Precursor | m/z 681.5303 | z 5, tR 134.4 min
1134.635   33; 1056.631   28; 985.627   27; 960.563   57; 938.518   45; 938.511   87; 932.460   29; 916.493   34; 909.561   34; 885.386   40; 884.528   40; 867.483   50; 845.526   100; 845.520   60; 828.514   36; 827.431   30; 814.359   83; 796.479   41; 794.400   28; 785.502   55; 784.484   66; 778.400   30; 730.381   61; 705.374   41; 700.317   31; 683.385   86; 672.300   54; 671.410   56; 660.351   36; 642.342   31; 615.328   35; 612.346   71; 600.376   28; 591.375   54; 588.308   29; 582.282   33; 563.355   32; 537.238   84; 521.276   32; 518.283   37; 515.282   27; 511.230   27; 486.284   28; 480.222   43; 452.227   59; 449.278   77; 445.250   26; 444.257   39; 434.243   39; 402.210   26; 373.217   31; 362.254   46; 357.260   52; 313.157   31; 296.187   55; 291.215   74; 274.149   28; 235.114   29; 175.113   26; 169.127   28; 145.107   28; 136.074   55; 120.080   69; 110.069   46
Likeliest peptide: [iTRAQ4plex]-DGYGYNAATDEYGDMFEMGVIDPTK[iTRAQ4plex]VTR - 90%
Modified residues: an iTRAQ 4-plex tag on the N-terminus and an iTRAQ 4-plex tag on K25
Molecular formula: C143[13C]6H223N35[15N]2O50S2
Calculated mass: 3402.5628 Da
Error: +15.4 ppm
Matched intensity: 24%
Cleavages seen: 7 of 27
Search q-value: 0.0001
Observed mass: 3402.615 Da
Order not fixed by the main ion series: D1-Y3, A8-I21, P23-R28
Fragment matches: imm. F = 120.080 | imm. Y = 136.074 | a3 = 452.227 | b3 = 480.222 | b4 = 537.238 | b5 = 700.317 | b6 = 814.359 | y6-NH3 = 828.514 | y6 = 845.526 | b7 = 885.386 | y7 = 960.563 | y8-NH3 = 1056.631

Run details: Species: Acidithiobacillus ferrooxidans ATCC 53993. The sample: strain: ATCC 53993; material: cells; itraq mix: control (114), adapted to 100 mM CdSO4 (115), 60 min shock in 75 mM CdSO4 (116). The peptides result from digestion with trypsin. Instrument: TripleTOF 5600.